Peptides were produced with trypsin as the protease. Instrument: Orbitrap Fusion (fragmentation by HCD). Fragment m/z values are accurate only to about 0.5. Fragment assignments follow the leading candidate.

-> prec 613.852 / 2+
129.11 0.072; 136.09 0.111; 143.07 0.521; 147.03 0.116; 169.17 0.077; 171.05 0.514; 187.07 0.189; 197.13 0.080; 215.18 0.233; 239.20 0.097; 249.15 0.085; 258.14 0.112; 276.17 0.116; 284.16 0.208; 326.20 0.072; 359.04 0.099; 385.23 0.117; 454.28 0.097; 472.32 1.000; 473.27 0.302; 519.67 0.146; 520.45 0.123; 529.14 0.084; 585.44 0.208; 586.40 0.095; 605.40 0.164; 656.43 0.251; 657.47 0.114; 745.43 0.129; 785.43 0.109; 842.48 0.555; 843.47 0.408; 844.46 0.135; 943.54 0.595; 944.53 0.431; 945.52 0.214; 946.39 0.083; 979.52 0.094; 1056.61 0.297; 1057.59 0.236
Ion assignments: 472.32 [y4], 943.54 [y9], 842.48 [y8], 143.07 [a2], 171.05 [b2], 944.53 [y9 isotope], 473.27 [y4 isotope], 1056.61 [y10], 656.43 [y6], 1057.59 [y10 isotope], 585.44 [y5], 284.16 [b3], 385.23 [b4], 147.03 [y1], 276.17 [y2], 657.47 [y6 isotope], 258.14 [y2-H2O], 785.43 [y7], 454.28 [y4-H2O], 586.40 [y5 isotope], 529.14 [y10++], 129.11 [y1-H2O]
Match: AVLTGEALPVEK
Match probability: 0.99
Runners-up: none
Molecular formula: C55H95N13O18 | Intensity explained: 71% | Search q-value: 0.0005 | Precursor neutral mass: 1225.689 Da | Cleavage: one end was not made by the enzyme